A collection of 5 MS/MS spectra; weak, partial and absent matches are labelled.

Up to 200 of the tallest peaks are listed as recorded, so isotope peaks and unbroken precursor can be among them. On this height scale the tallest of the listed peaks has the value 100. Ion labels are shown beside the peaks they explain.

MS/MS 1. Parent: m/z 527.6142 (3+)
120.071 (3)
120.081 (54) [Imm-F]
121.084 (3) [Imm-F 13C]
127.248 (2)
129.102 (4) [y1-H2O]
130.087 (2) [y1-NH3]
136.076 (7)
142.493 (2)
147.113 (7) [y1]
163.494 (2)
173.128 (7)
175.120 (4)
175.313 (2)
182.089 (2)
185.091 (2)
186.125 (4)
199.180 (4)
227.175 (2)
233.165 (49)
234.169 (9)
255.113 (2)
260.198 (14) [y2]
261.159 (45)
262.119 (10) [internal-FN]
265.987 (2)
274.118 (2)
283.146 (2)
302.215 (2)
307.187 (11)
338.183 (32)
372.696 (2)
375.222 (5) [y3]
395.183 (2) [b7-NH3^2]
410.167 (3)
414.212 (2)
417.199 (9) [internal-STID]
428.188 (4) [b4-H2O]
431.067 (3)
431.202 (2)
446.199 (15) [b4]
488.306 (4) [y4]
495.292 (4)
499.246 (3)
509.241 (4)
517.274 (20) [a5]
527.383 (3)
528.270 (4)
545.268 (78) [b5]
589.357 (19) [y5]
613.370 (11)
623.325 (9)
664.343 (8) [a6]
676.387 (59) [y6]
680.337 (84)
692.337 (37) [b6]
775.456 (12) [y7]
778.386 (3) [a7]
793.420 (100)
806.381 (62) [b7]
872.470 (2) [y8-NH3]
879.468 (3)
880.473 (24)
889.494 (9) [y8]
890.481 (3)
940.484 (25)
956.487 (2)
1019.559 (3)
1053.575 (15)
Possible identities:
1. RN(deam)SSVFNVSTIDLK (0.95)
Monoisotopic mass: 1579.8206 Da; Intensity explained: 47%; Measured neutral mass: 1579.821 Da; Order not fixed by the main ion series: R1-S4

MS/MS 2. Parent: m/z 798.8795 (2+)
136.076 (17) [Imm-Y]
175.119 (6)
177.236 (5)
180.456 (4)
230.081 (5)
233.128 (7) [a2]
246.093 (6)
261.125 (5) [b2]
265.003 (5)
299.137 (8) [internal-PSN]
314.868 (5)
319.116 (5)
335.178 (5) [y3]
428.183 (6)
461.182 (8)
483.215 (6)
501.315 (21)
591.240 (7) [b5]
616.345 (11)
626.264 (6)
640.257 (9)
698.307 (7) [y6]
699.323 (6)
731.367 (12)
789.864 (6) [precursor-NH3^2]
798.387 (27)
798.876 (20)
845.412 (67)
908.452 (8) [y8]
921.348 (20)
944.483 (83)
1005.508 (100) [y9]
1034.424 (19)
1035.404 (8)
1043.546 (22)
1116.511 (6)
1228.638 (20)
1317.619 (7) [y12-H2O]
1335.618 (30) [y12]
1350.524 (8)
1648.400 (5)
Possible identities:
1. YPSNEPPLFSEGMK as its M+1 isotope (0.65)
Measured neutral mass: 1595.744 Da (M+1 peak)

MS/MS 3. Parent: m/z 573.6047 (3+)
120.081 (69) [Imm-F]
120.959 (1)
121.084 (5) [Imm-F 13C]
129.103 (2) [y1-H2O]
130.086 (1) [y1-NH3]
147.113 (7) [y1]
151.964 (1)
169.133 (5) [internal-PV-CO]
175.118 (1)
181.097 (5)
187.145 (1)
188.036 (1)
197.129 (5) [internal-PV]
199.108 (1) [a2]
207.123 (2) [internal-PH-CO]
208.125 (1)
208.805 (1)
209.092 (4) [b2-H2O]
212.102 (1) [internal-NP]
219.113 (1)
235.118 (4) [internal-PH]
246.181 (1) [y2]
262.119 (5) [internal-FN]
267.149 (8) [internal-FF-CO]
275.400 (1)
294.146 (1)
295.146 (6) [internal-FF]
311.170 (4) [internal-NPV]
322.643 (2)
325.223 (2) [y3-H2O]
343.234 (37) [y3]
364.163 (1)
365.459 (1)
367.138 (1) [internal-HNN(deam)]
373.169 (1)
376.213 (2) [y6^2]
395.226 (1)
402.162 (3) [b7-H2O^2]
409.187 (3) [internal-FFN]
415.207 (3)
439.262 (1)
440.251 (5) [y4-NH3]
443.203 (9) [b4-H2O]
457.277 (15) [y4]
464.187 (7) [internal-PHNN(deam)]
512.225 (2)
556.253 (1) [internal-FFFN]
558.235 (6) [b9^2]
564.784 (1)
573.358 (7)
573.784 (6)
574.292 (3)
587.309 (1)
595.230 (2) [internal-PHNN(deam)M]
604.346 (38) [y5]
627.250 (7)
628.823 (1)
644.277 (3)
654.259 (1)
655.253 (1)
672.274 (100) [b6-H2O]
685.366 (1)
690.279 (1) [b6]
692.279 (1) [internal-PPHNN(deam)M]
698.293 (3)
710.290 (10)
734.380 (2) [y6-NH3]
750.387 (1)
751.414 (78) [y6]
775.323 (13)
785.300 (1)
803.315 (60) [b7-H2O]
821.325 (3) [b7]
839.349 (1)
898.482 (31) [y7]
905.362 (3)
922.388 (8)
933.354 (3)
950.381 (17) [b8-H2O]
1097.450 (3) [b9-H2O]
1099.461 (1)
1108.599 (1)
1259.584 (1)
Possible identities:
1. EPPHNN(deam)MFFFNPVK (0.55)
2. EPPHN(deam)NMFFFNPVK (0.45)
Measured neutral mass: 1717.792 Da

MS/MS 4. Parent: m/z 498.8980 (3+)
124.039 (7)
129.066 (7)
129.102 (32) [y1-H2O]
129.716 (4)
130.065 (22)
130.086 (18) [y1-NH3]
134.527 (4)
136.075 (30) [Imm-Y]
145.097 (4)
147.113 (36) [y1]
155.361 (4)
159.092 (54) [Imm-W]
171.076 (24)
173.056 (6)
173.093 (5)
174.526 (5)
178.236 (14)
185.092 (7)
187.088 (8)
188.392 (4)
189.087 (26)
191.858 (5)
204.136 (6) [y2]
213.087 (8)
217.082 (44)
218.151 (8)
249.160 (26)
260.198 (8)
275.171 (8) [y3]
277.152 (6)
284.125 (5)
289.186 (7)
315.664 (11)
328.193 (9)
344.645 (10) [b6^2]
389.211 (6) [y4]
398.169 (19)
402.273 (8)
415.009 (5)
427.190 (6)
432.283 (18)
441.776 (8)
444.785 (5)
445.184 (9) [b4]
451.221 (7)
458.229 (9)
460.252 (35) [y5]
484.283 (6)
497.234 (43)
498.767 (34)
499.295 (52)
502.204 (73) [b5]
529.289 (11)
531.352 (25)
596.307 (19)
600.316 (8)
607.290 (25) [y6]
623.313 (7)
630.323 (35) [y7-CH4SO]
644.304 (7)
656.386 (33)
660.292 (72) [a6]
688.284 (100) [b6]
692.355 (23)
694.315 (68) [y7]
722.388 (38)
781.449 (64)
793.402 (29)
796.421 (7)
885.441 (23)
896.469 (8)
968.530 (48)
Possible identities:
1. H(ox)YGAGWLSM(ox)ANAGK (0.70)
Measured neutral mass: 1493.672 Da

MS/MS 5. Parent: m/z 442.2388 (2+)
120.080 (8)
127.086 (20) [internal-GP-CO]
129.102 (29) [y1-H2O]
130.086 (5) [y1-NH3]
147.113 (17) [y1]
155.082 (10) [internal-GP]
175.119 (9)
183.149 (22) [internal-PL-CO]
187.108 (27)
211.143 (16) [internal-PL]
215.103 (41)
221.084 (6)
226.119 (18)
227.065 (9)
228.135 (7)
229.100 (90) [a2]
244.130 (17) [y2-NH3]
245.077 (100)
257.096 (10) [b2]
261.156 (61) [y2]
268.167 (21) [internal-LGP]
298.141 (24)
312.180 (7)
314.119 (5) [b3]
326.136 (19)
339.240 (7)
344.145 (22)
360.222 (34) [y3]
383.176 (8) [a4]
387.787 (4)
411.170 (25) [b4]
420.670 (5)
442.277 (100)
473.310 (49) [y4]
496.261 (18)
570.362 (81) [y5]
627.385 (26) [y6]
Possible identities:
1. C(pyrocam)LGPLVNK (0.75)
Measured neutral mass: 882.463 Da

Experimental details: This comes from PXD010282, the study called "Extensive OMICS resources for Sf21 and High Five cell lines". The study covers Spodoptera frugiperda and Trichoplusia ni. Cleaved with trypsin. Multiply charged fragments may be listed at their singly charged m/z, since the data were charge-deconvoluted.